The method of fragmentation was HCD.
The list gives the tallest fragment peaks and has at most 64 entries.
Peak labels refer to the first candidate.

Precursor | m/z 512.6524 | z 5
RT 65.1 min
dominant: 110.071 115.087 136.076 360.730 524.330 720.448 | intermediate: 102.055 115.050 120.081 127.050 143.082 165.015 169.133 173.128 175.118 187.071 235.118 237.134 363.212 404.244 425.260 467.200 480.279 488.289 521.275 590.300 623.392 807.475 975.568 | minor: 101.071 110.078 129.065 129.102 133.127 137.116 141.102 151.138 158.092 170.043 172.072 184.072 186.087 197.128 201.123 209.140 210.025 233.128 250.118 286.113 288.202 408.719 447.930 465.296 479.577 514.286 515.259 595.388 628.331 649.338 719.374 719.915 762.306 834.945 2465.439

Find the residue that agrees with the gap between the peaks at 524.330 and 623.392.
The spacing of 99.062 matches valine (V), whose residue mass is 99.068.

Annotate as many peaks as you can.
immonium H at 110.07 | y4 at 524.33 | y6 at 720.45 | immonium Y at 136.08 | a2 at 115.09 | y6 2+ at 360.73 | y3 at 425.26 | b2 at 143.08 | immonium E at 102.06 | y7 at 807.48 | y13 3+ at 480.28 | y9 at 975.57 | y5 at 623.39 | internal PV-CO at 169.13 | internal GG at 115.05 | internal PH at 235.12 | y9 2+ at 488.29 | internal GE at 187.07 | y7 2+ at 404.24 | internal PHK at 363.21 | b8-H2O at 467.20 | internal VH at 237.13 | y1 at 175.12 | internal AG-CO at 101.07 | internal VH-CO at 209.14 | internal AG at 129.07 | internal AGG at 186.09 | y13 2+ at 719.92 | internal PV at 197.13 | y15 2+ at 834.95 | y2 at 288.20 | y17 3+ at 649.34 | y12 3+ at 447.93 | y1-NH3 at 158.09 | internal GGG at 172.07

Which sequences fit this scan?
AAGGGGGGENYDDPHKTPASPVVHIR (0.99)